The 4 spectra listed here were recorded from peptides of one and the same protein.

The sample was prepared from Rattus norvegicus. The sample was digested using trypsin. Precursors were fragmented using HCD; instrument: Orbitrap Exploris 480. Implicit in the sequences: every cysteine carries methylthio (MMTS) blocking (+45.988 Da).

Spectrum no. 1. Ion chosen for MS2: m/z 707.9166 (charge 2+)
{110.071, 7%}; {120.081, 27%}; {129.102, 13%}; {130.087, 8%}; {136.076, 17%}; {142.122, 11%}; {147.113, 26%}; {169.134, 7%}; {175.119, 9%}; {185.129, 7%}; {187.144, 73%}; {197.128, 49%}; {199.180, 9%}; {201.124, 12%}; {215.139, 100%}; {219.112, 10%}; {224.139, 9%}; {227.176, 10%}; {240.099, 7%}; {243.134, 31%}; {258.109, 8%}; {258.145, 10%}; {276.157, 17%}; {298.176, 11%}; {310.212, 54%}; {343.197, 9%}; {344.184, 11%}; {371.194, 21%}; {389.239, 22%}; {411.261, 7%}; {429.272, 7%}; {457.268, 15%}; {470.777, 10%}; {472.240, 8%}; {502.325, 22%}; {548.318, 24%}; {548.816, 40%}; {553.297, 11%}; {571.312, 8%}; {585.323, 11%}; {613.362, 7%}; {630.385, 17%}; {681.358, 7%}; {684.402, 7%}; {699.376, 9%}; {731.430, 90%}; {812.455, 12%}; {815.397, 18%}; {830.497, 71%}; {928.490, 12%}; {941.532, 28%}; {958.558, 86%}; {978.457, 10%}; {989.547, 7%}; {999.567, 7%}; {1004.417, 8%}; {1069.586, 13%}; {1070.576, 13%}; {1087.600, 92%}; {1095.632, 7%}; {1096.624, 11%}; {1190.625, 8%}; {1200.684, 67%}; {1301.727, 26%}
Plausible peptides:
  ITLEQVTQLLEK | 0.99
Peak annotations:
y1-H2O: 129.102
y1-NH3: 130.087
y1: 147.113
a2: 187.144
b2-H2O: 197.128
int. LL-CO: 199.180
int. VT: 201.124
b2: 215.139
int. LL: 227.176
int. EQ-H2O: 240.099
int. LE: 243.134
int. EQ: 258.109
y2-H2O: 258.145
y2: 276.157
b3-H2O: 310.212
int. TQL: 343.197
int. TLE: 344.184
int. LEQ: 371.194
y3: 389.239
a4: 429.272
b4: 457.268
y8-H2O^2: 470.777
int. TLEQ: 472.240
y4: 502.325
b5: 585.323
y5-NH3: 613.362
y5: 630.385
y6: 731.430
y7: 830.497
y8-NH3: 941.532
y8: 958.558
y9-H2O: 1069.586
y9-NH3: 1070.576
y9: 1087.600
y10: 1200.684
y11: 1301.727

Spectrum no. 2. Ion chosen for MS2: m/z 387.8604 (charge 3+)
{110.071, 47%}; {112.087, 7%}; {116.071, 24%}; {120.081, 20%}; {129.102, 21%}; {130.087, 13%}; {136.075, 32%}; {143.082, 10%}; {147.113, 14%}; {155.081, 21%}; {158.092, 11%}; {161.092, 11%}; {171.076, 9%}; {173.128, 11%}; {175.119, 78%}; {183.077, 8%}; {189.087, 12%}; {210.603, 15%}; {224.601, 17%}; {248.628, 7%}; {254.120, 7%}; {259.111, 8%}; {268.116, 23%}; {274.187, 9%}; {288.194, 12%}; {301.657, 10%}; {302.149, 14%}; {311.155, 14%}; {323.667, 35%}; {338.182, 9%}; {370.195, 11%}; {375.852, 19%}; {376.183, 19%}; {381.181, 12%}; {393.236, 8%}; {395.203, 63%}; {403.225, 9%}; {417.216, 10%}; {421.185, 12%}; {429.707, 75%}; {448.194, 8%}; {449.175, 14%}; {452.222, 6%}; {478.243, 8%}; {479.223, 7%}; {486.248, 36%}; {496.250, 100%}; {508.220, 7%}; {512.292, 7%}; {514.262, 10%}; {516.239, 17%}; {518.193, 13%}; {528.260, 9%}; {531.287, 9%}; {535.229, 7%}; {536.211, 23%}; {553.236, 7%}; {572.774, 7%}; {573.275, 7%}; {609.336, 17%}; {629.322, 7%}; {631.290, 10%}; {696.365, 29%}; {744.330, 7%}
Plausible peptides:
  QAEHSITGYR | 0.99
Peak annotations:
Imm-H: 110.071
Imm-R-NH3: 112.087
Imm-Y: 136.075
y1-NH3: 158.092
y1: 175.119
b2-NH3: 183.077
b4-H2O^2: 224.601
y4^2: 248.628
b5-H2O^2: 268.116
y2: 338.182
y3: 395.203
y7^2: 417.216
b4-H2O: 448.194
b4-NH3: 449.175
y4-H2O: 478.243
y4-NH3: 479.223
y4: 496.250
b5-H2O: 535.229
b5-NH3: 536.211
b5: 553.236
y5: 609.336
y6: 696.365

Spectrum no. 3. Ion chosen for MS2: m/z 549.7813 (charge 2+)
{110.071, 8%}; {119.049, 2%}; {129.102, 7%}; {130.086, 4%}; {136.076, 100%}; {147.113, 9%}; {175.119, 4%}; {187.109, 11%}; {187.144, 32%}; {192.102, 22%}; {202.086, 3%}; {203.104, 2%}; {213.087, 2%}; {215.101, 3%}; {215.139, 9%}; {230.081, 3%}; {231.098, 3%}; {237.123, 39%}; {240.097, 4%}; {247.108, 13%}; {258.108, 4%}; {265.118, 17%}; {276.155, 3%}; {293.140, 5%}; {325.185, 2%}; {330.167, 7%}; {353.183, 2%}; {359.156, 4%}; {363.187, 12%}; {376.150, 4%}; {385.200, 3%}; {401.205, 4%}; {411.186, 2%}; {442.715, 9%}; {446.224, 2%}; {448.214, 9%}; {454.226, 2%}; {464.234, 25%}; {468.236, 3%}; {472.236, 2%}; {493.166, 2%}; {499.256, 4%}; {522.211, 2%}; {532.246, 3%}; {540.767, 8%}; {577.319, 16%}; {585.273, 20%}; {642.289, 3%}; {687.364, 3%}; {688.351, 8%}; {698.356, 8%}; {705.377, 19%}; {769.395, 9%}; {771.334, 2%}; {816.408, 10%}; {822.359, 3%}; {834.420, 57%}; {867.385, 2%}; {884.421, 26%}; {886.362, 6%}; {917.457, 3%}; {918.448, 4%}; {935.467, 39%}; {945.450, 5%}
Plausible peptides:
  TLDALHSGER | 0.99
Peak annotations:
Imm-H: 110.071
y1: 175.119
a2: 187.144
b2: 215.139
y5^2: 293.140
b3: 330.167
y7^2: 385.200
b4: 401.205
y8^2: 442.715
y4: 448.214
y9^2: 499.256
y5: 585.273
y6: 698.356
y7: 769.395
y8: 884.421
Probably mixed in: YTEQITSEK, charge 2, m/z 549.77; its peaks: y1 147.113, b2 265.118, y2 276.155, y3 363.187, y4 464.234, y5 577.319, y6 705.377, y7 834.420, y8 935.467

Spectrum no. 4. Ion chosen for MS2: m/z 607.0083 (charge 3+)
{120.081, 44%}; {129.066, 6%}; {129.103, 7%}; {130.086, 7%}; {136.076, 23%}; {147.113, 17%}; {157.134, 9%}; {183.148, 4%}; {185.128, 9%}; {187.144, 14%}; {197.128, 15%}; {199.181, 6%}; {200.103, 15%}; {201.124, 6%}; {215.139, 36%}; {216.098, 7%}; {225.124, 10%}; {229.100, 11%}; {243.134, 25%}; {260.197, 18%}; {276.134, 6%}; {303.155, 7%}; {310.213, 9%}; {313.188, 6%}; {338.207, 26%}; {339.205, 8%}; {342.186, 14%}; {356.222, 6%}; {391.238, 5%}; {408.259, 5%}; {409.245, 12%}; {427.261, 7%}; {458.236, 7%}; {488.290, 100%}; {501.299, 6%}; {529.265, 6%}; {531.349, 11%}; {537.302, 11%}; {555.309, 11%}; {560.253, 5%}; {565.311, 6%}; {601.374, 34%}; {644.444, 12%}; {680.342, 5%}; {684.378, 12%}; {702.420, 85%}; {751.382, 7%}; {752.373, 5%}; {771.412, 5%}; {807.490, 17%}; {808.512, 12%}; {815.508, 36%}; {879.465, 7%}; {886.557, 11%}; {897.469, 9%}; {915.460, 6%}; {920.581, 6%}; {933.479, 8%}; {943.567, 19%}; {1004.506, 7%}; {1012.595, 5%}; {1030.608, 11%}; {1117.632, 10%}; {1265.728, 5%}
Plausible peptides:
  ELLAQFSSGALTLPMLK | 0.99
Peak annotations:
Imm-F: 120.081
int. GA: 129.066
y1-H2O: 129.103
y1-NH3: 130.086
y1: 147.113
int. LA-CO: 157.134
int. LA: 185.128
int. AQ: 200.103
a2: 215.139
int. SGA: 216.098
b2-H2O: 225.124
int. PM: 229.100
b2: 243.134
y2: 260.197
int. QF: 276.134
int. LAQ: 313.188
b3-H2O: 338.207
int. LPM: 342.186
b3: 356.222
y3: 391.238
y7^2: 408.259
b4-H2O: 409.245
b4: 427.261
y4: 488.290
b5-H2O: 537.302
b5: 555.309
y5: 601.374
b6-H2O: 684.378
y6: 702.420
b7-H2O: 771.412
y7: 815.508
y8: 886.557
b9-H2O: 915.460
b9: 933.479
y9: 943.567
b10: 1004.506
y10-H2O: 1012.595
y10: 1030.608
y11: 1117.632
Probably mixed in: VAEQTPLSALYLASLIK, charge 3, m/z 606.35; its peaks: b5 529.265, y5 531.349, b9 897.469, y8 920.581

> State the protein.
Epiplakin 1 (Eppk1, A0A8I6AHY5).